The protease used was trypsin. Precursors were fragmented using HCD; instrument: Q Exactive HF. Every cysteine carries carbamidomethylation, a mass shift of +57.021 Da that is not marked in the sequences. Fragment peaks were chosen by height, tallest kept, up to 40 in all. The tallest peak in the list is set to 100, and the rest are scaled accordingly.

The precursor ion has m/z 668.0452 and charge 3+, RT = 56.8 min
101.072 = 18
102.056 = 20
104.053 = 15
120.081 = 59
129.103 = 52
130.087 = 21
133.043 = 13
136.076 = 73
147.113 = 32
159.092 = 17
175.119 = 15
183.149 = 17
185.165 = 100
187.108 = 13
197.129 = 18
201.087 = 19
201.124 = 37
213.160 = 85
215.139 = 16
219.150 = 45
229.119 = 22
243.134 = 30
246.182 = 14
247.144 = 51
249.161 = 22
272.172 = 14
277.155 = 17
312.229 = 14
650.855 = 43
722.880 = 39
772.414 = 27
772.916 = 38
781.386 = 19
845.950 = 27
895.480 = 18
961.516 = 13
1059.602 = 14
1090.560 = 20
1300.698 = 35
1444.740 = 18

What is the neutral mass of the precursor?
Neutral mass: 2001.114 Da; formula: (m/z − 1.00728) × 3.

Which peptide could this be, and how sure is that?
IVVFVGSPIESEEKEIVK
Certainty: 0.99
Close rivals: none

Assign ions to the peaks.
102.056: imm(E); 120.081: imm(F); 129.103: y1-H2O; 130.087: y1-NH3; 147.113: y1; 185.165: a2; 213.160: b2; 215.139: int. IE-CO; 219.150: int. VF-CO; 243.134: int. IE; 246.182: y2; 247.144: int. VF; 312.229: b3; 650.855: y11 2+; 722.880: y13 2+; 772.414: y14 2+; 772.916: y14 2+ isotope; 845.950: y15 2+; 895.480: y16 2+; 961.516: y8; 1090.560: y9; 1300.698: y11; 1444.740: y13

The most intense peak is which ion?
m/z 185.165, ion a2, the first 2 residues (IV), charge 1+, minus CO.